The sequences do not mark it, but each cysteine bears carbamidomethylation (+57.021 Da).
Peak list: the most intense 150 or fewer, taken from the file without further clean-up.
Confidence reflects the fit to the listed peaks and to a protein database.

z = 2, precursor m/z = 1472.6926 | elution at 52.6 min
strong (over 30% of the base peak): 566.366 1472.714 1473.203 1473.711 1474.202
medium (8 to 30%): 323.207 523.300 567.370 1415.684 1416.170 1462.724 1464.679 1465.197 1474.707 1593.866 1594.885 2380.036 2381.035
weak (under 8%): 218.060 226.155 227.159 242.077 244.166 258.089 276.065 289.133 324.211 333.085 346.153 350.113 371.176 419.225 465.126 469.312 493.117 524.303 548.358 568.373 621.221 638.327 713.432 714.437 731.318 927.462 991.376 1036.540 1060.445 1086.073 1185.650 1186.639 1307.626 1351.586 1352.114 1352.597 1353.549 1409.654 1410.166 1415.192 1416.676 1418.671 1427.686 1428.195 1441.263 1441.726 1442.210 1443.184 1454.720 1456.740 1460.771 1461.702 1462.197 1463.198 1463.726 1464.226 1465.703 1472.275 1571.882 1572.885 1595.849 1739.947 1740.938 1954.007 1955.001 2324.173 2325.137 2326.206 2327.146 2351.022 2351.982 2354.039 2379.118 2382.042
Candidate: DCGCKPCICTVPEVSSVFIFPPKPK plus a sodium ion in place of a proton (+21.982 Da), site not determined (0.40)
Precursor neutral mass: 2943.371 Da
Peaks accounted for: 226.155 = y2-H2O, 227.159 = y2-H2O iso1, 244.166 = y2, 276.065 = b2, 323.207 = internal-PPK, 324.211 = internal-PPK iso1, 333.085 = b3, 346.153 = internal-GCK, 371.176 = internal-PCI, 469.312 = y4, 493.117 = b4, 566.366 = y5, 567.370 = y5 iso1, 568.373 = y5 iso2, 713.432 = y6, 714.437 = y6 iso1, 731.318 = internal-PCICTV, 991.376 = b8, 1415.192 = y24^2, 1415.684 = y24^2 iso1, 1593.866 = y14, 1954.007 = y17, 1955.001 = y17 iso1, 2324.173 = y20

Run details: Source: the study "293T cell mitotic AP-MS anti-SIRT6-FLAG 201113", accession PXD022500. The specimen is from Homo sapiens. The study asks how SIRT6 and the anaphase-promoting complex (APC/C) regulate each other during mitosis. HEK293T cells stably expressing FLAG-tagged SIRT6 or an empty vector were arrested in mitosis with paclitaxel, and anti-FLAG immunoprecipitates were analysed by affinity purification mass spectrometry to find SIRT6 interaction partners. The sample: strain: HEK293T; material: cells; treatment: paclitaxel (mitotic arrest); time: mitosis; medium: DMEM with 10% fetal bovine serum; extract: anti-FLAG immunoprecipitation, in-gel digest. The protease here was trypsin. Setup: Q Exactive HF, HCD.